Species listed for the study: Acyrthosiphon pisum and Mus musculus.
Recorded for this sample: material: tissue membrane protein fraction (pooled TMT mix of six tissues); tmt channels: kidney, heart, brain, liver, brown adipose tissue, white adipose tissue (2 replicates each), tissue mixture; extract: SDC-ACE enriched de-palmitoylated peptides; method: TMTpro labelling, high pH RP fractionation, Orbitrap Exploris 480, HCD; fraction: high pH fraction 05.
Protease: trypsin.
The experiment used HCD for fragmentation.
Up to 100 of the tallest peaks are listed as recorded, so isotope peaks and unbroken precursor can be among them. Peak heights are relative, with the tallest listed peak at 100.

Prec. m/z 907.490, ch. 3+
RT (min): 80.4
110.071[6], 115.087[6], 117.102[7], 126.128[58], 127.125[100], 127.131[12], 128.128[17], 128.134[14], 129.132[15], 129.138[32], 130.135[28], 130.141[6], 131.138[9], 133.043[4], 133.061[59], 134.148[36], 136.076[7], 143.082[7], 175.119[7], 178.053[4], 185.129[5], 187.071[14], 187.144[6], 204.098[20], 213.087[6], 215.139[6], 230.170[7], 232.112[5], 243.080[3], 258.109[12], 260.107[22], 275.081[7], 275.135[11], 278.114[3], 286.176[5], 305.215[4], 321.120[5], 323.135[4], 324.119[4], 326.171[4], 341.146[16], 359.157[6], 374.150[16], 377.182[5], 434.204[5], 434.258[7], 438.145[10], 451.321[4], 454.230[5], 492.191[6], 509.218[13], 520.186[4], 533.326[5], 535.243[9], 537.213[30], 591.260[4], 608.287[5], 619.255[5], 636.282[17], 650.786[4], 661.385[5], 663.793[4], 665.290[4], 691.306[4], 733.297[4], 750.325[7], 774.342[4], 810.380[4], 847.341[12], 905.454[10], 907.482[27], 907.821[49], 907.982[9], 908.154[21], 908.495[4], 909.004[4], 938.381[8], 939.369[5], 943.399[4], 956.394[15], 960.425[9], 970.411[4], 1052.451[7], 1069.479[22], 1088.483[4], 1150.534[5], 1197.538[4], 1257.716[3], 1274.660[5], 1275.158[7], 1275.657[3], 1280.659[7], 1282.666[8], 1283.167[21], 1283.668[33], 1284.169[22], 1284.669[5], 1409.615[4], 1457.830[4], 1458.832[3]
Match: (tmtpro)-EVQEDMNLSLESK(tmtpro)SFSLR - 90%
Mods: a TMTpro tag on the N-terminus and a TMTpro tag on K13
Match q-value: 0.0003
Source protein: Cytochrome P450 7B1 (Cyp7b1, Q60991)
Position in protein: 369-386
Protein's organism: Mus musculus
Precursor neutral mass: 2719.448 Da
Peak identities: 126.13 reporter, 127.13 reporter, 127.13 reporter, 128.13 reporter, 128.13 reporter, 129.13 reporter, 129.14 reporter, 130.14 reporter, 130.14 reporter, 131.14 reporter, 134.15 reporter, 175.12 y1, 305.22 tag ion, 434.26 b1, 533.33 b2, 661.39 b3, 905.45 b5, 907.48 p+++, 907.82 p+++ isotope, 908.15 p+++ 2nd isotope, 908.50 p+++ 3rd isotope, 1150.53 b7, 1257.72 y8, 1457.83 y10, 1458.83 y10 isotope